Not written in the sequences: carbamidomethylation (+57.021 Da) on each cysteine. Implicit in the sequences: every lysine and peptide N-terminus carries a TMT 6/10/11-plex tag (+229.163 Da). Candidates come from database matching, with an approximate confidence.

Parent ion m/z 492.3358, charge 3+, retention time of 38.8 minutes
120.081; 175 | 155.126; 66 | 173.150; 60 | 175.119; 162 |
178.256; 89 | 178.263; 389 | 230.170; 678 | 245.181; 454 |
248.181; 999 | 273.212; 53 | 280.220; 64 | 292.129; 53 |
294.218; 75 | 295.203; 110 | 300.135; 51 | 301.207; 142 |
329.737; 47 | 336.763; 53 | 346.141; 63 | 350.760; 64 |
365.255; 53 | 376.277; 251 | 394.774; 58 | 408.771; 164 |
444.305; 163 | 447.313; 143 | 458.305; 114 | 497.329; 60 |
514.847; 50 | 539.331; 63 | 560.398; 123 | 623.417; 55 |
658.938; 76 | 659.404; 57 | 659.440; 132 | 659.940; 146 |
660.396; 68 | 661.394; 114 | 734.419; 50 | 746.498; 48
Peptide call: KAASVIAK, almost certain, 99%
Mods: only the fixed ones
Formula: C59[13C]12H126N13[15N]3O16
Share of listed intensity explained: 30%
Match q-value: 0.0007
Peaks accounted for: 376.277 y1+; 447.313 y2+; 560.398 y3+; 746.498 y5+; 294.218 b1++; 329.737 b2++; 365.255 b3++; 408.771 b4++; 458.305 b5++; 514.847 b6++; 230.170 tag ion

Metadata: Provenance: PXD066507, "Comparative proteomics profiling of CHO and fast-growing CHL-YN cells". Sample species: Cricetulus griseus. Sample conditions: tmt channels: CHO-K1-IgG cells, CHL-YN-IgG cells, lung tissue (triplicates); fraction: 23. The sample was digested using trypsin. Instrument used: Orbitrap Fusion Lumos. Fragmentation used: HCD.